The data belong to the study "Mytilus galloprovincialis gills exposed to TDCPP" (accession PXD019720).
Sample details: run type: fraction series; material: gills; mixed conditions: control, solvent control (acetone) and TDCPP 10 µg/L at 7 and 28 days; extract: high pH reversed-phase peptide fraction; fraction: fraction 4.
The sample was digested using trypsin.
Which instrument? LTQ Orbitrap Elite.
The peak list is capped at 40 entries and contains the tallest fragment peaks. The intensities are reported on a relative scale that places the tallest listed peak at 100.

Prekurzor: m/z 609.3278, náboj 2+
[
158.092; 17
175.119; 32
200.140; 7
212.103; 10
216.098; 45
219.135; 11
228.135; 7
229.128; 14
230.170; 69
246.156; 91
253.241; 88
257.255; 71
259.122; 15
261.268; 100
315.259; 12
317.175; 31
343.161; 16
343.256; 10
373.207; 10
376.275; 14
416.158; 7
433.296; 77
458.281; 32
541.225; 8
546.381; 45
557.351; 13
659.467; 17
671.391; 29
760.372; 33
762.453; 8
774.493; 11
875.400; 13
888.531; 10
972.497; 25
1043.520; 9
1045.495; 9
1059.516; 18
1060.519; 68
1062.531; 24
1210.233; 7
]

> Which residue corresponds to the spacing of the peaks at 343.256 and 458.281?
The gap amounts to 115.025; the matching residue is aspartate (D) at residue mass 115.027.

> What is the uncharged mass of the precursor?
In daltons, 1216.641, from (m/z − 1.00728) × 2.

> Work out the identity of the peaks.
175.119 → y1
246.156 → y2
760.372 → y6
875.400 → y7
343.256 → b1
458.281 → b2
557.351 → b3
671.391 → b4
972.497 → b6
158.092 → y1-17
229.128 → y2-17
315.259 → a1
416.158 → int(NWD)
230.170 → whole tag

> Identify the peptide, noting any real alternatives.
[TMT6plex]-IDVNWDAR
Certainty: 99%

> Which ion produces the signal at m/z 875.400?
Assignment for m/z 875.400: y7, i.e. the last 7 residues (DVNWDAR), charge 1+.

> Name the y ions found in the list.
y1, y2, y6 and y7.